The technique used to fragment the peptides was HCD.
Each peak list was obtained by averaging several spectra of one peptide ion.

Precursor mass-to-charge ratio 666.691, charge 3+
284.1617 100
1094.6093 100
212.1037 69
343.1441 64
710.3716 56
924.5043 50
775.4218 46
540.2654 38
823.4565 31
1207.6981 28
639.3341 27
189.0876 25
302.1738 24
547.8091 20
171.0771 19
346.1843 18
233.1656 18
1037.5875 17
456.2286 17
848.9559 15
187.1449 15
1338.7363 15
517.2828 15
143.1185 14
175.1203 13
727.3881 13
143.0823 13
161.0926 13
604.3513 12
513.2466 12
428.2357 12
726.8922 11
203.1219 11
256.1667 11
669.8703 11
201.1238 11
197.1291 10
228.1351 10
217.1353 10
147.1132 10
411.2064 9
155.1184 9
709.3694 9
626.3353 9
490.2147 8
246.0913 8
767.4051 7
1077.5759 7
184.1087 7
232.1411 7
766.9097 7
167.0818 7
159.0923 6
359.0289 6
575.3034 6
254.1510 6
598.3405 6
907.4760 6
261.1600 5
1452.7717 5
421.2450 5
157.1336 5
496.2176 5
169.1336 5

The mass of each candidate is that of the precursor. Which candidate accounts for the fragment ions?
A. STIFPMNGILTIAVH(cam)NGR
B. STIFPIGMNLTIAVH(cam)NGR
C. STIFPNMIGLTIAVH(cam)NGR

C - STIFPNMIGLTIAVH(cam)NGR. Per candidate, the matched b and y ions number 17 for A, 15 for B and 21 for C.

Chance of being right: 99%
Fragment matches:
a2 161.0926
b2-H2O 171.0771
y1 175.1203
int PN-CO 184.1087
b2 189.0876
int PN 212.1037
y2 232.1411
int IF-CO 233.1656
int NM 246.0913
int IF 261.1600
b3-H2O 284.1617
b3 302.1738
int PNM 343.1441
y3 346.1843
int PNMI 456.2286
int FPNM 490.2147
int PNMIG 513.2466
y4 540.2654
y10^2 547.8091
y11^2 604.3513
int PNMIGL 626.3353
y5 639.3341
y12^2 669.8703
y6 710.3716
y13^2 726.8922
y13^2 13C 727.3881
y14-NH3^2 766.9097
y14-NH3^2 13C 767.4051
y14^2 775.4218
y7 823.4565
y15^2 848.9559
y8-NH3 907.4760
y8 924.5043
y9 1037.5875
y10-NH3 1077.5759
y10 1094.6093
y11 1207.6981
y12 1338.7363
y13 1452.7717